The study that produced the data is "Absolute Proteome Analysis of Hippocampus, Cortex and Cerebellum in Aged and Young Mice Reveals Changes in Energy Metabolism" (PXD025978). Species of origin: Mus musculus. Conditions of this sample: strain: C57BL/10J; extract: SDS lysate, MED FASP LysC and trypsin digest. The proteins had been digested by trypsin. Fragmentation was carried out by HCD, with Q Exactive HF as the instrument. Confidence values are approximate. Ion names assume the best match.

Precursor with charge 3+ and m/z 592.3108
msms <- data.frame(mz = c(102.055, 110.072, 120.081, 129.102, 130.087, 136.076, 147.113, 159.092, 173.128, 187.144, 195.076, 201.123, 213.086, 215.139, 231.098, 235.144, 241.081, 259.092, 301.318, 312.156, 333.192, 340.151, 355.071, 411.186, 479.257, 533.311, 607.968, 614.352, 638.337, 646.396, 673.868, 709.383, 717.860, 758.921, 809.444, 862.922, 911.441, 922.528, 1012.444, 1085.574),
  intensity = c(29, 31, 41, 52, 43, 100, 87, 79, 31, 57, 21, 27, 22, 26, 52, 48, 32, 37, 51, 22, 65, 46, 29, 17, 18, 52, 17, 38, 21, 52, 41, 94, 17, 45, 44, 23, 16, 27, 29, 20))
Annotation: y1 +K 147.113, y2 +W 333.192, y4 +SL 533.311, y5 +I 646.396, y10^2+ 638.337, y11^2+ +A 673.868, y12^2+ +A 709.383, y13^2+ +V 758.921, b2 +EE 259.092, y1-H2O 129.102, y1-NH3 130.087, b2-H2O 241.081, b3-H2O 340.151, b4-H2O 411.186, b9-H2O 1012.444, a1 102.055, a2 231.098, internal IS-CO 173.128, internal IS 201.123, W immonium 159.092
Leading candidate: EEVAARMNEVISLWK 99%
Elemental formula: C78H127N21O24S
Calculated monoisotopic mass: 1773.9084 Da
Error: +1.2 ppm
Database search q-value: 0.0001
Source protein: Spectrin alpha chain, non-erythrocytic 1 (Sptan1, P16546)
Protein positions: 647-661
Observed mass: 1773.911 Da